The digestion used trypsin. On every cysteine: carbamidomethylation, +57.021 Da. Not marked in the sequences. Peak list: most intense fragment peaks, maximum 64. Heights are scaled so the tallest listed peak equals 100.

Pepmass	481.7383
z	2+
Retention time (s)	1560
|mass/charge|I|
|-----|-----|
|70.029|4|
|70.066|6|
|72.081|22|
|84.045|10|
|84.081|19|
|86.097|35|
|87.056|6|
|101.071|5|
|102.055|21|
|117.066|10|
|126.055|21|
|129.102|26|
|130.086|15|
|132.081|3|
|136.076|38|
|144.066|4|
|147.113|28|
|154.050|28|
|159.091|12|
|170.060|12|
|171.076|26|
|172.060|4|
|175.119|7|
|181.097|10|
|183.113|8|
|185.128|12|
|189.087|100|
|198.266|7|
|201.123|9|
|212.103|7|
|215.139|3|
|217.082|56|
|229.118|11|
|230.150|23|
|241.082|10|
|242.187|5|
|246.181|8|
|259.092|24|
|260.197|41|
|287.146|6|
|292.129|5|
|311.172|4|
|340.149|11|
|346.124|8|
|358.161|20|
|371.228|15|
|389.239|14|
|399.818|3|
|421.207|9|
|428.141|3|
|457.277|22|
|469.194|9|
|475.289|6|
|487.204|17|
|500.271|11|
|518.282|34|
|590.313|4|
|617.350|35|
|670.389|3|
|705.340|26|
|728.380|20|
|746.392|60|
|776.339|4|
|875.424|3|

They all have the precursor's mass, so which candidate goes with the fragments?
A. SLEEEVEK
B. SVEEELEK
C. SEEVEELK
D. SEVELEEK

SEEVEELK, choice C. Matched b and y ion counts: 3 for A, 4 for B, 8 for C and 5 for D.

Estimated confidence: 99%
Peak assignments:
147.113: y1
260.197: y2
389.239: y3
518.282: y4
617.350: y5
746.392: y6
217.082: b2
346.124: b3
129.102: y1-H2O
130.086: y1-NH3
242.187: y2-H2O
371.228: y3-H2O
500.271: y4-H2O
728.380: y6-H2O
189.087: a2
201.123: internal EV-CO
229.118: internal EV
241.082: internal EE-H2O
259.092: internal EE
340.149: internal EEV-H2O
358.161: internal EEV
487.204: internal EEVE
72.081: V immonium
84.045: E-H2O immonium
84.081: K-NH3 immonium
86.097: L/I immonium
102.055: E immonium